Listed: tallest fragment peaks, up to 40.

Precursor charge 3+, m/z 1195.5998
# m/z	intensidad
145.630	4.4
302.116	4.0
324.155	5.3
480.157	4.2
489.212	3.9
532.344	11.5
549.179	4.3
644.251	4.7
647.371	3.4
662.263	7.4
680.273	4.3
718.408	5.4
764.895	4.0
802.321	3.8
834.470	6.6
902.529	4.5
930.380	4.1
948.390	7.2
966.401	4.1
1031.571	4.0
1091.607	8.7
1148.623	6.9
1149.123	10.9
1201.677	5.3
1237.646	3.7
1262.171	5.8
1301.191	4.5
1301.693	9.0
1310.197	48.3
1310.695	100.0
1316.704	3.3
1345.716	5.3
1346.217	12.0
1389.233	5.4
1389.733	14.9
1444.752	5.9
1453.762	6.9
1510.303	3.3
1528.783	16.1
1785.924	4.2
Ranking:
#1 TSMC[+57.0215]SIQSAPPEPATLKGTVPDDAVEALADSLGKK - 90%
Chemical formula: C152H254N40O55S2
Precursor mass error: +0.7 ppm
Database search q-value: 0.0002
Source protein: Calpastatin (CAST, P20810)
Location: 410-444
Protein's organism: Homo sapiens
Neutral mass: 3583.778 Da
Order not shown by the fragments: T1-C4, S5-I6, P10-E12, P13-K17, G18-V20, P21-D22, A24-V25, A27-L28, S31-K35
Assignments: b3-H2O = 302.116 | PPE internal = 324.155 | b4 = 480.157 | C[+57.0215]SIQ internal = 489.212 | y5 = 532.344 | b5-H2O = 549.179 | y6 = 647.371 | b6-H2O = 662.263 | b6 = 680.273 | y7 = 718.408 | y15++ = 764.895 | y9 = 902.529 | b9-H2O = 948.390 | b9 = 966.401 | y10 = 1031.571 | y23++ = 1148.623 | y23++ isotope = 1149.123 | y12 = 1201.677 | y26-H2O++ = 1301.191 | y26-NH3++ = 1301.693 | y26++ = 1310.197 | y26++ isotope = 1310.695 | y13 = 1316.704 | y27++ = 1345.716 | y27++ isotope = 1346.217 | y28++ = 1389.233 | y28++ isotope = 1389.733 | y29-NH3++ = 1444.752 | y15 = 1528.783 | y18 = 1785.924

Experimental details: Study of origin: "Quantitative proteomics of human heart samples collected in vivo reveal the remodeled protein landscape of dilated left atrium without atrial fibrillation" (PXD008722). Sample organism: Homo sapiens. Experimental condition: material: right atrium biopsy; clinical group: mitral valve regurgitation; fraction: 11. Digestion protease: trypsin. Instrument = Q Exactive; fragmentation = HCD.